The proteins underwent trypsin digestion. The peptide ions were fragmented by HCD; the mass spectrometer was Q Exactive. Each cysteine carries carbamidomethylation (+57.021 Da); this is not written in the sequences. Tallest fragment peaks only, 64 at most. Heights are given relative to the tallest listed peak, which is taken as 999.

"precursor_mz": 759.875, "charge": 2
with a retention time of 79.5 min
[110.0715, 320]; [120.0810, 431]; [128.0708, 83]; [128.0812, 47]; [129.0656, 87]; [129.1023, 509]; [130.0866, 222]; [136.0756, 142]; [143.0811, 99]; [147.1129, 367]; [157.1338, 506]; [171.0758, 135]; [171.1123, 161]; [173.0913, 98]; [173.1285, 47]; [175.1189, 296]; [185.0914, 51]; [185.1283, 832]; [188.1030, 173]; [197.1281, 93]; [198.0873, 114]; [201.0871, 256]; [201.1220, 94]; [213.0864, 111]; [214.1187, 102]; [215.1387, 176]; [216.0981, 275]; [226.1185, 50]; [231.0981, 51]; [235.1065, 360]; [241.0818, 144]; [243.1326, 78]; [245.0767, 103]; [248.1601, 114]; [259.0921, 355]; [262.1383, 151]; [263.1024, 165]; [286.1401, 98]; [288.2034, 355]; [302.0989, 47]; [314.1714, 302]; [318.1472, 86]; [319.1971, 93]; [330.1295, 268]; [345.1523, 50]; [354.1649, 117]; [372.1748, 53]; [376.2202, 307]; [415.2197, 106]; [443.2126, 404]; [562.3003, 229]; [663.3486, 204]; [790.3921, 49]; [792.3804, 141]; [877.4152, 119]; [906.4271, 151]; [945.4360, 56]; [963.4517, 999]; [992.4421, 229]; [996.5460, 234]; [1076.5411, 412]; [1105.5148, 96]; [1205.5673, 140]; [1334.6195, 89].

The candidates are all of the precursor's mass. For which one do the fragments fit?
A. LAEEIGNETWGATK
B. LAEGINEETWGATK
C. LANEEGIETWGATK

The answer is A, LAEEIGNETWGATK.

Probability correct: 99%
Ion assignments:
ion	m/z
int(GA)	129.0656
y1-H2O	129.1023
y1-NH3	130.0866
y1	147.1129
a2	157.1338
int(IG)	171.1123
int(AT)	173.0913
b2	185.1283
int(AE)	201.0871
int(ET-H2O)	213.0864
int(EI-CO)	215.1387
int(ET)	231.0981
int(EE-H2O)	241.0818
int(EI)	243.1326
y2	248.1601
int(EE)	259.0921
b3	314.1714
y3	319.1971
int(AEE)	330.1295
int(TWG)	345.1523
int(EEI-H2O)	354.1649
int(EEI)	372.1748
y4	376.2202
a4	415.2197
b4	443.2126
y5	562.3003
y6	663.3486
y7	792.3804
y8	906.4271
y9-H2O	945.4360
y9	963.4517
y10	1076.5411
y11	1205.5673
y12	1334.6195